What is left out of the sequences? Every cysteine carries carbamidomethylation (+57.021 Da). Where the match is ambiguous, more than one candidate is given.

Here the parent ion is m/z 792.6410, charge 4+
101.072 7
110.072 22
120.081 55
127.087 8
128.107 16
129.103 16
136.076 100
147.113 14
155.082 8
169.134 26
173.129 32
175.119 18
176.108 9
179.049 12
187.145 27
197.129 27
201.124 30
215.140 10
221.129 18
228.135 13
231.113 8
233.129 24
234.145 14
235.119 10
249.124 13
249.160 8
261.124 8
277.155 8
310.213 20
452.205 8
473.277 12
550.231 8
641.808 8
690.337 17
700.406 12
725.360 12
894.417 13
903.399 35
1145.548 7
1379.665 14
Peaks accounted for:
y1 +K: 147.113
y2 +S: 234.145
y10: 1145.548
y11++ +H: 641.808
y12 +P: 1379.665
y12++: 690.337
y16++: 894.417
b2 +VT: 201.124
y1-H2O: 129.103
a2: 173.129
internal-GP-CO: 127.087
internal-GP: 155.082
internal-PV-CO: 169.134
internal-PV: 197.129
internal-TF-CO: 221.129
internal-LN: 228.135
internal-TF-H2O: 231.113
internal-PY-CO: 233.129
internal-PH: 235.119
internal-TF: 249.124
internal-LY-CO: 249.160
internal-PY: 261.124
internal-LY: 277.155
internal-PVL: 310.213
internal-PVLY: 473.277
internal-PVLYLN: 700.406
imm. H: 110.072
imm. F: 120.081
imm. Y: 136.076
Sequences that fit:
#1 VTPVLYLNYGPYSSYAPHYDSTFANISK (90%)
Theoretical neutral mass: 3166.5288 Da | Precursor error: +1.9 ppm | Bond coverage: 7 of 27 | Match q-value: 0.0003 | Protein's organism: Homo sapiens | Measured neutral mass: 3166.535 Da

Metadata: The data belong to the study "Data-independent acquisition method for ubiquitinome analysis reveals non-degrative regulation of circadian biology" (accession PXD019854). This one is from Homo sapiens. Sample details: strain: U2OS; material: cells; treatment: MG132 (proteasome inhibitor); dose: 10 µM; time: 4 h; medium: DMEM with 10% fetal bovine serum; extract: diGly (K-ε-GG) antibody enrichment; fraction: pool P2. Digestion enzyme: trypsin. The instrument in this experiment was Q Exactive; ions were fragmented by HCD.